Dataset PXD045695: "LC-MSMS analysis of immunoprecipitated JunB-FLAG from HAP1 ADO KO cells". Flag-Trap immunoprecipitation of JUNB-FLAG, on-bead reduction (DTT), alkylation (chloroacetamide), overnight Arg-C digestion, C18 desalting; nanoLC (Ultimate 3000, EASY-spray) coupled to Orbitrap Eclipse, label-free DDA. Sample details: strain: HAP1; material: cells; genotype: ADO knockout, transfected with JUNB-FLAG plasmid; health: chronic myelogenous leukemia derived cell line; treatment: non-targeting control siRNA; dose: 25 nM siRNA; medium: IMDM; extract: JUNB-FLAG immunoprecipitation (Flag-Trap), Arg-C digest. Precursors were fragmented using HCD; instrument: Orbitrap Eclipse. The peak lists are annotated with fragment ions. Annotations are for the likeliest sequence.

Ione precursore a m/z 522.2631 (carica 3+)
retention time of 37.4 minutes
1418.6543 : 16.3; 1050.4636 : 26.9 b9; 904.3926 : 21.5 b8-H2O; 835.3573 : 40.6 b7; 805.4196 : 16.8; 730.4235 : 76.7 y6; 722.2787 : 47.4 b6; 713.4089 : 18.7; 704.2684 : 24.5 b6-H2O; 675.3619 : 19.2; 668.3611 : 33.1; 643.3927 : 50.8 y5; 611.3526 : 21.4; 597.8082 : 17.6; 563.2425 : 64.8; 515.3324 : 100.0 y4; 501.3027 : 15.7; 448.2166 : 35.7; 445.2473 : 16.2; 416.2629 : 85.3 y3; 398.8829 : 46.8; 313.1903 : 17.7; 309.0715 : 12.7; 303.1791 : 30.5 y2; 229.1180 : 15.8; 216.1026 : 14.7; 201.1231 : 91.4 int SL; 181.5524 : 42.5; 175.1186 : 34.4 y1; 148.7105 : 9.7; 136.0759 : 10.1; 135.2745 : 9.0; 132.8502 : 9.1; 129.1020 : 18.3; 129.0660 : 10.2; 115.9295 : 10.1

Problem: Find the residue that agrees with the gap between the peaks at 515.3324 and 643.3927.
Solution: Taking the difference yields 128.0603, in agreement with glutamine (Q), residue mass 128.0586.

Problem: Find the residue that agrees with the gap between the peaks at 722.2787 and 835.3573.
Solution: For a gap of 113.0786, the match is leucine or isoleucine (L/I), with residue mass 113.0841.

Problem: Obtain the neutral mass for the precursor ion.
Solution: Using (m/z − 1.00728) × 3, the mass is 1563.767 Da.

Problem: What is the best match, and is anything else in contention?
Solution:
1. DTM(+15.99)RDSLSQVLQR (confidence 99%)

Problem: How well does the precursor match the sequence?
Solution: Expected m/z 522.2631; deviation 0.0 ppm.

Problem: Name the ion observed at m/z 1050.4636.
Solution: The ion b9 accounts for m/z 1050.4636: the first 9 residues (DTMRDSLSQ), charge 1+.

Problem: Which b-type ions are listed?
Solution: b6, b7 and b9.